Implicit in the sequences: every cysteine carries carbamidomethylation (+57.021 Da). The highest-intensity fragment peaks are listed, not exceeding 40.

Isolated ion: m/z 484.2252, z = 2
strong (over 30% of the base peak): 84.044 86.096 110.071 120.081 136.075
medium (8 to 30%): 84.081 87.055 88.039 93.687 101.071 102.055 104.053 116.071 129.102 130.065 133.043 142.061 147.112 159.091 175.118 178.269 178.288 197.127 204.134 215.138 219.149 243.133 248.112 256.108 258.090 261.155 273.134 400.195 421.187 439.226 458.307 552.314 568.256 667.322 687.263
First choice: NWVFCGGK (99%)
Mass error: -2.4 ppm
Matched intensity: 33%
Protein's organism: Homo sapiens
Termini: one end was not made by the enzyme
Labelled peaks: immonium K-NH3 = 84.081 | a1 = 87.055 | immonium F = 120.081 | y1-H2O = 129.102 | immonium C(cam) = 133.043 | y1 = 147.112 | immonium W = 159.091 | y2 = 204.134 | y3 = 261.155 | a2 = 273.134 | b3 = 400.195 | y4 = 421.187 | y5 = 568.256 | y6 = 667.322

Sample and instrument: The sample was prepared from Homo sapiens. The study asks how leader and follower cell subpopulations, isolated from a collectively invading cancer cell population by image-guided selection (SaGA), communicate during cooperative invasion. Conditioned media from the two subpopulations were compared by label-free proteomics to define differences in their secreted proteins. Conditions of this sample: material: conditioned medium; strain: follower subpopulation. The peptides come from proteins digested with trypsin. Instrument: Thermo Orbitrap Fusion Lumos Tribrid, HCD.